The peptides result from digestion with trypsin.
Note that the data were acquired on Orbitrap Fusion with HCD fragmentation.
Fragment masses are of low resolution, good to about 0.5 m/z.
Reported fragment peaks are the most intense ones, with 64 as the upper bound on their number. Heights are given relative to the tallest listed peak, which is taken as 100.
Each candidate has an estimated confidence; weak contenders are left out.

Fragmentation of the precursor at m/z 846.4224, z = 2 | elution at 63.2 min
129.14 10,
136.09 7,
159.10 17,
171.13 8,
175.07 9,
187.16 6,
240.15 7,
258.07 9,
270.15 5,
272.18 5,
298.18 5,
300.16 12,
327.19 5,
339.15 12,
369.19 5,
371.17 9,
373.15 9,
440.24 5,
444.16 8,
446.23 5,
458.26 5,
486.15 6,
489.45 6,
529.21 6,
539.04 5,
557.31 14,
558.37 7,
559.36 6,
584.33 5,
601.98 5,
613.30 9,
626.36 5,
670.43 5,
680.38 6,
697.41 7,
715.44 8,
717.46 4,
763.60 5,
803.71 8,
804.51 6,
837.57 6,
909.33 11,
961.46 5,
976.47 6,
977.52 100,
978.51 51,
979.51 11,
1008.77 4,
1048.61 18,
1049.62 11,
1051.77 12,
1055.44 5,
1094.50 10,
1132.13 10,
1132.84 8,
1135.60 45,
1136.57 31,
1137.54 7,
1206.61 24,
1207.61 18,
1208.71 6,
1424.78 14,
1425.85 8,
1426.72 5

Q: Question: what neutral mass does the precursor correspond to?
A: Applying (m/z − 1.00728) × 2 yields 1690.830 Da.

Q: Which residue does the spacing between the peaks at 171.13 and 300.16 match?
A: The gap amounts to 129.03; the matching residue is glutamate (E) at residue mass 129.04.

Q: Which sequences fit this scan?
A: LGEWASAPAEATGLYR (very strong)

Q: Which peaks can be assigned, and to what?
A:
mz,ion
136.09,immonium Y
159.10,immonium W
171.13,b2
175.07,y1
272.18,a3
300.16,b3
458.26,a4
486.15,b4
489.45,y9(2+)
529.21,a5
557.31,b5
558.37,b5+i
626.36,b6-H2O
680.38,y6
697.41,b7-H2O
715.44,b7
837.57,prec-H2O(2+)
977.52,y9
978.51,y9+i
1048.61,y10
1049.62,y10+i
1055.44,a11
1135.60,y11
1136.57,y11+i
1206.61,y12
1207.61,y12+i

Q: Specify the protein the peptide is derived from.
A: Actin-associated protein FAM107A (Fam107a, A0A5S8E879), residues 5 to 20.